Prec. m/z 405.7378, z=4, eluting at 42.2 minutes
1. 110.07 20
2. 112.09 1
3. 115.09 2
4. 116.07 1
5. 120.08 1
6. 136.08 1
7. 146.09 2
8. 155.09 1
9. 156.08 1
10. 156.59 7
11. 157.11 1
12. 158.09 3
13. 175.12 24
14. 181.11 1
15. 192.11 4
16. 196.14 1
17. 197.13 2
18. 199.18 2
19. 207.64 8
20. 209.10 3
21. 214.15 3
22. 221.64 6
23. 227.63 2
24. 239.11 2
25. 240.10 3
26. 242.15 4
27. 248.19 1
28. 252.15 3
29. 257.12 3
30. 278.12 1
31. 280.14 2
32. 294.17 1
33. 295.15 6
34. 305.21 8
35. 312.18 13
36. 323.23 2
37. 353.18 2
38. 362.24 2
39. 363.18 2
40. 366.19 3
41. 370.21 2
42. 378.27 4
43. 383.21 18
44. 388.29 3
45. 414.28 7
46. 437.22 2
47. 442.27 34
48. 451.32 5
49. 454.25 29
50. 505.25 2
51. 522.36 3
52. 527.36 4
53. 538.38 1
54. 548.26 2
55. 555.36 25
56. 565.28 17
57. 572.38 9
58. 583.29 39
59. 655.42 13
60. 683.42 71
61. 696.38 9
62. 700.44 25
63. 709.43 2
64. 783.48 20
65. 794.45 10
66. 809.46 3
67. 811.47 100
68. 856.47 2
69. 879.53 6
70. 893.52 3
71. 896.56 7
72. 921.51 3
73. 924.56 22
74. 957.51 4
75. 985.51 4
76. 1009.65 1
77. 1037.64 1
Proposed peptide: (tmtpro)-HLQQLIEAAHR
How sure: 99%
Modifications: a TMTpro tag on the N-terminus
Calculated mass: 1618.9228 Da
Share of listed intensity explained: 82%
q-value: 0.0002
Measured neutral mass: 1618.922 Da
Explained peaks:
immonium H	110.07
immonium R-NH3	112.09
y2^2	156.59
y1-H2O	157.11
y1-NH3	158.09
y1	175.12
AH-CO internal	181.11
y3^2	192.11
AH internal	209.10
LQ-CO internal	214.15
b1^2	221.64
y4^2	227.63
LQ internal	242.15
QQ internal	257.12
AAH internal	280.14
y2-H2O	294.17
y2-NH3	295.15
intact tag	305.21
y2	312.18
y3-NH3	366.19
LQQ internal	370.21
y3	383.21
a1	414.28
y4-NH3	437.22
b1	442.27
y4	454.25
a2	527.36
b2	555.36
y5-H2O	565.28
y5	583.29
a3	655.42
b3	683.42
y6	696.38
a4	783.48
b4-NH3	794.45
y7	809.46
b4	811.47
a5	896.56
b5	924.56
a6	1009.65
b6	1037.64

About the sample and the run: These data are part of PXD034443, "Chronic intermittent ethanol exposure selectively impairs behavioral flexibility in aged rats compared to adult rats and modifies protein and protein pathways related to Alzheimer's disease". Sample from Rattus norvegicus. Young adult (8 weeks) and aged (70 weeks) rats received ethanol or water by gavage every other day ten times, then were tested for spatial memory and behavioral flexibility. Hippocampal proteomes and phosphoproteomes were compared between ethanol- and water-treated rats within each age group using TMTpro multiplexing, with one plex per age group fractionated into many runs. Conditions of this sample: material: hippocampus; time: aged (70 weeks old at start); tmt mix: ethanol gavage and water gavage rats; fraction: 10. The proteins had been digested by trypsin. The measurements were made on Q Exactive HF.